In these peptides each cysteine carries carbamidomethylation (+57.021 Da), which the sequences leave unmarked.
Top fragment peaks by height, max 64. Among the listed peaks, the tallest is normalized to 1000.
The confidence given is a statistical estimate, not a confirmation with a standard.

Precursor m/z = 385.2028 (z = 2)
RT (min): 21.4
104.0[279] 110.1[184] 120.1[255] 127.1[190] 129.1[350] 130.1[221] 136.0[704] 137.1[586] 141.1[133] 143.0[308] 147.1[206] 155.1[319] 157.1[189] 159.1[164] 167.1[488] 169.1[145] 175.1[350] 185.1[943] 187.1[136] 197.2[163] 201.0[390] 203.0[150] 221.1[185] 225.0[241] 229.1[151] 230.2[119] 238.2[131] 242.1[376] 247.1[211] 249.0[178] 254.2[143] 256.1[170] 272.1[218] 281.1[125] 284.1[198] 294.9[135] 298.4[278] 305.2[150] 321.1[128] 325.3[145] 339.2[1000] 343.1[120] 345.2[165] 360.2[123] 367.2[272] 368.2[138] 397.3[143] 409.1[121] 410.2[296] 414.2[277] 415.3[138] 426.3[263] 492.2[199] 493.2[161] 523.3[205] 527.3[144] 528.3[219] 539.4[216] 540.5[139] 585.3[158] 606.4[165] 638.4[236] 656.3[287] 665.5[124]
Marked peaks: 155.1 (y1), 229.1 (b2-18), 242.1 (y2), 247.1 (b2), 339.2 (y3), 360.2 (b3), 410.2 (y4), 523.3 (y5), 528.3 (b5), 638.4 (y6)
Call: MDLAPSK[Label:13C(6)15N(2)]
ID confidence: high
Mods: a heavy SILAC label on K7; Monoisotopic mass: 768.3931 Da; Precursor mass error: -2.7 ppm; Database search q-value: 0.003; Protein: Microtubule-associated protein 4 (MAP4, P27816); Measured neutral mass: 768.391 Da

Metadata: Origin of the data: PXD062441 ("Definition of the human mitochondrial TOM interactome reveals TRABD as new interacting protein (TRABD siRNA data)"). Organism: Homo sapiens. Sample conditions: strain: HEK293 Flp-In T-REx; material: whole cell lysate; medium: SILAC DMEM high glucose with 10% dialyzed FBS; time: 72 h after siRNA transfection; silac mix: TRABD siRNA versus non-targeting siRNA. Cleavage enzyme: trypsin. Acquisition details: instrument Orbitrap Ascend, fragmentation HCD. The fragment scans are low resolution (about ±0.5 m/z).